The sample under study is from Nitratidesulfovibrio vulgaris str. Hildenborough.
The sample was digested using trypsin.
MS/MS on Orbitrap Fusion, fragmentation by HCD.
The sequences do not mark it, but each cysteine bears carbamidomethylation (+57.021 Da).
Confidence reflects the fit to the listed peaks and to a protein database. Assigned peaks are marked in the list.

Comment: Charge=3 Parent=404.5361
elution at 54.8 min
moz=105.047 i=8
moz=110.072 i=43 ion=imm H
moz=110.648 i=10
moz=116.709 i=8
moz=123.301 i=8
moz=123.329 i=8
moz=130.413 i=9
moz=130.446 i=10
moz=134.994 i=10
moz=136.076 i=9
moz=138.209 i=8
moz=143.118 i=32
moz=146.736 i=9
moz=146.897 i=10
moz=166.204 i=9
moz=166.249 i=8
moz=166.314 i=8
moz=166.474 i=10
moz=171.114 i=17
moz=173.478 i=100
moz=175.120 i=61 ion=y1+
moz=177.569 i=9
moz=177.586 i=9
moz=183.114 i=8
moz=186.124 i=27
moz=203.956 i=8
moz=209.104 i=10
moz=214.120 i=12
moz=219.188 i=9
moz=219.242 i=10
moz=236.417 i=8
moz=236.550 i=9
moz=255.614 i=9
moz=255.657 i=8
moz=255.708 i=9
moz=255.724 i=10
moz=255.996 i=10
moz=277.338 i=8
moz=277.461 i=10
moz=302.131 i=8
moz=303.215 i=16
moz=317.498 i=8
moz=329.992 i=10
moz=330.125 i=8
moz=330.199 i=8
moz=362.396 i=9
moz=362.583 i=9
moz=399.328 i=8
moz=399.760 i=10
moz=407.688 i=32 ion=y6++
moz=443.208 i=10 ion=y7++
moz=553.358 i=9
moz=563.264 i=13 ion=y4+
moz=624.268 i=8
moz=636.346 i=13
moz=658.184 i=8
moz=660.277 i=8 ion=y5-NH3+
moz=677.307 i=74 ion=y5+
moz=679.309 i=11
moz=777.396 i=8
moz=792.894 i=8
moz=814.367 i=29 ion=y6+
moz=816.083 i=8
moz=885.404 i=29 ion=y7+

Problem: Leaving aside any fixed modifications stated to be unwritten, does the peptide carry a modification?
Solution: Negative.

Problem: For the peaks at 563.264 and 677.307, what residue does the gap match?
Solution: The observed gap, 114.043, agrees with the residue mass of asparagine (N), 114.043.

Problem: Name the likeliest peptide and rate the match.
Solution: LNVAHNCLDR
Reliability: 99%

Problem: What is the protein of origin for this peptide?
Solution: Acetyl-coenzyme A synthetase (acsA, Q726Y7), residues 84 to 93.

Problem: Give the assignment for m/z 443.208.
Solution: Ion: y7++. m/z: 443.208. Corresponds to the last 7 residues (AHNCLDR), charge 2+.

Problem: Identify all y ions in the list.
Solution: y1, y4, y5, y6 and y7.